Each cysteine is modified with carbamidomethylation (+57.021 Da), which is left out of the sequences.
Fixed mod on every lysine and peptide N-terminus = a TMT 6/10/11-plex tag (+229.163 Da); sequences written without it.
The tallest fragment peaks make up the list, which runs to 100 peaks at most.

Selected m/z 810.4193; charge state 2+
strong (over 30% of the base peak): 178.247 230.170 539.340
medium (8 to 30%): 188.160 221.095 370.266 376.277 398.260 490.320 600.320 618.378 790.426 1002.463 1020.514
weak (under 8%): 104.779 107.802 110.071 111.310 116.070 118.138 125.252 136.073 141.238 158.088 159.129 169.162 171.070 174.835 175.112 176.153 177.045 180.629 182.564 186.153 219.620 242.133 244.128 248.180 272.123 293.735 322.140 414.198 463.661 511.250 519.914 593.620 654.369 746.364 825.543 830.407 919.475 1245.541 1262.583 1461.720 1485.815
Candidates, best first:
  PASDTEGDQNK (prob. 0.99)
PTMs: only the fixed ones
Theoretical neutral mass: 1618.8204 Da
Mass error: +2.2 ppm
Intensity explained: 48%
Cleavages seen: 7 of 10
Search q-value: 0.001
Source protein: Protocadherin-7 (PCDH7, O60245)
Organism: Homo sapiens
Measured neutral mass: 1618.824 Da
Labelled peaks:
tag ion	230.170
y1	376.277
b8	1002.463
b4	600.320
y3	618.378
y2	490.320
y7	1020.514
y5	790.426
a2	370.266
b2	398.260
y6	919.475
b6	830.407

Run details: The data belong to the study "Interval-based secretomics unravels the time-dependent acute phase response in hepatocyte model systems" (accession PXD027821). Organism(s): Homo sapiens. Conditions of this sample: material: secretome (cell culture supernatant). The proteins had been digested by trypsin. Run on Q Exactive.